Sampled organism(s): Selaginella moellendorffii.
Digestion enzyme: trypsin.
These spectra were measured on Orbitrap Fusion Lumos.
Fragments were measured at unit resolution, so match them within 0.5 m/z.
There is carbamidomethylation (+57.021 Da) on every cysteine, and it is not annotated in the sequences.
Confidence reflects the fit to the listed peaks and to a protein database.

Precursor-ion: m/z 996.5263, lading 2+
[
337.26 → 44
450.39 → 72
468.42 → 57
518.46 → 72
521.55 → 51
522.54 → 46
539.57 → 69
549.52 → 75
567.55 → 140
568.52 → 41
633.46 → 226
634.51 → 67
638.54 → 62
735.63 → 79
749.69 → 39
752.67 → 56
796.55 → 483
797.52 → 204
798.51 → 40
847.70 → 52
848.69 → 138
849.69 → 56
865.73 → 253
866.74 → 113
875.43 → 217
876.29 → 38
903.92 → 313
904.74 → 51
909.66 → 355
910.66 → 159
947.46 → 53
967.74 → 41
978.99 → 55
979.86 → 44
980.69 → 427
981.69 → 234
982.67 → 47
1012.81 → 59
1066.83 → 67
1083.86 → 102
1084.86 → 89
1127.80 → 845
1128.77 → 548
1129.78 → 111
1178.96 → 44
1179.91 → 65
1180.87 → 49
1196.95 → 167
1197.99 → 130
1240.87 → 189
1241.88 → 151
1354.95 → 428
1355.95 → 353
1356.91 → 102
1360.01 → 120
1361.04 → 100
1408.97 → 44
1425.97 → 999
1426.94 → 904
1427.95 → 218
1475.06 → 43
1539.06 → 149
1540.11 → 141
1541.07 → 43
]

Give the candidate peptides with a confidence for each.
VSGPLIANIFALYDENQK (prob. 99%)

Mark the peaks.
518.46 y4; 539.57 a6; 549.52 b6-H2O; 567.55 b6; 568.52 b6 iso1; 633.46 y5; 634.51 y5 iso1; 638.54 b7; 735.63 b8-NH3; 752.67 b8; 796.55 y6; 797.52 y6 iso1; 847.70 b9-H2O; 848.69 b9-NH3; 849.69 b9-NH3 iso1; 865.73 b9; 866.74 b9 iso1; 875.43 y15^2; 903.92 y16^2; 909.66 y7; 910.66 y7 iso1; 980.69 y8; 981.69 y8 iso1; 1012.81 b10; 1066.83 b11-NH3; 1083.86 b11; 1084.86 b11 iso1; 1127.80 y9; 1128.77 y9 iso1; 1178.96 b12-H2O; 1179.91 b12-NH3; 1180.87 b12-NH3 iso1; 1196.95 b12; 1197.99 b12 iso1; 1240.87 y10; 1241.88 y10 iso1; 1354.95 y11; 1355.95 y11 iso1; 1360.01 b13; 1361.04 b13 iso1; 1408.97 y12-NH3; 1425.97 y12; 1426.94 y12 iso1; 1475.06 b14; 1539.06 y13; 1540.11 y13 iso1